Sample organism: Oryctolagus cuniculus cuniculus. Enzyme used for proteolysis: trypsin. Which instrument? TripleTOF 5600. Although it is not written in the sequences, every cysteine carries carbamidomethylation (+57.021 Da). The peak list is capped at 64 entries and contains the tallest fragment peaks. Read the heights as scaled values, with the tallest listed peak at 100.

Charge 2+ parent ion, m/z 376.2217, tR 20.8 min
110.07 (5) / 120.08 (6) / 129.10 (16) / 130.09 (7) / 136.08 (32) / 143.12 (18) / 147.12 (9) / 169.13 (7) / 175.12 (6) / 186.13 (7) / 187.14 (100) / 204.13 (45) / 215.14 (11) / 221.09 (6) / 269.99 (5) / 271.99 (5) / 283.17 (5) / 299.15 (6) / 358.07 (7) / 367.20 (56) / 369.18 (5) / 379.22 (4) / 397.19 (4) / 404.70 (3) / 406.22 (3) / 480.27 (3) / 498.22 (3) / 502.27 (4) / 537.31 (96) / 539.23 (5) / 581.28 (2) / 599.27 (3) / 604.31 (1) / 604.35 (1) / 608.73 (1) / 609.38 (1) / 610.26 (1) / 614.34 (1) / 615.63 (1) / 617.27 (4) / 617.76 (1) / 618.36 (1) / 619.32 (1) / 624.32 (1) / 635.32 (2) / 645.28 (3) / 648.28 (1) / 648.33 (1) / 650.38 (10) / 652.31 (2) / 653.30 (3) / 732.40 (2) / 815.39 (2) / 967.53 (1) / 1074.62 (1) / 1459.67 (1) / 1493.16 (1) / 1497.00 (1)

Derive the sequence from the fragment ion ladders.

In neutral form, the 2+ precursor at m/z 376.2217 has a mass of 750.429 Da.

Take water plus a proton (19.018) as the start and read the y series from the C-terminus:
y2 204.13: +185.11 = maybe G + K; order not shown
y3 367.20: +163.07 = Y
y4 480.27: +113.07 = L/I
y5 537.31: +57.04 = G
y6 650.38: +113.07 = L/I
End of the y ladder to MH+: 101.06 = T

Putting the steps together: TLGLY(185.11 Da). This is not a full sequence. L stands for leucine or isoleucine, which have the same mass.

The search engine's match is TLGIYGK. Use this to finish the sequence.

GK weighs 185.116, for the gap of 185.11.
Its calculated mass is 750.428 Da, and the precursor gives 750.429.

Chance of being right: 0.99
Labelled peaks: y1-H2O at 129.10; immonium Y at 136.08; y2-H2O at 186.13; a2 at 187.14; y2 at 204.13; b2 at 215.14; int(YG) at 221.09; y3 at 367.20; y4 at 480.27; y5 at 537.31; y6 at 650.38